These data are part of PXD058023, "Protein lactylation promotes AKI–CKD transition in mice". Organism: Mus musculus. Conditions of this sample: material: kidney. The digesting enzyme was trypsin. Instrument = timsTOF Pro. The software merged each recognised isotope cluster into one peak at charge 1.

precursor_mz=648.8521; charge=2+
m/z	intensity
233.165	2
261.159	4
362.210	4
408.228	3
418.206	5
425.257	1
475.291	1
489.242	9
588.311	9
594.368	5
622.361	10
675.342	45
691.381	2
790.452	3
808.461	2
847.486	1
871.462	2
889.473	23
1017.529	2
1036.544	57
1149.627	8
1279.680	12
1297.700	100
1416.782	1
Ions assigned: 418.206 y3 | 489.242 y4 | 588.311 y5 | 675.342 y6 | 889.473 y7 | 1036.544 y8 | 1149.627 y9 | 261.159 b2 | 408.228 b3 | 622.361 b4 | 808.461 b6 | 871.462 y7-18 | 691.381 b5-18 | 790.452 b6-18 | 233.165 a2 | 594.368 a4 | 362.210 int(FK(+86.04)) | 475.291 int(LFK(+86.04))
Candidates, best first:
  FLFK(+86.04)SVAENR | 0.90
Molecular formula: C60H93N15O17; Theoretical neutral mass: 1295.6874 Da; Precursor mass error: +1.7 ppm; Explained intensity: 62%; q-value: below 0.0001; Measured neutral mass: 1295.690 Da; Order taken from the database: E8-R10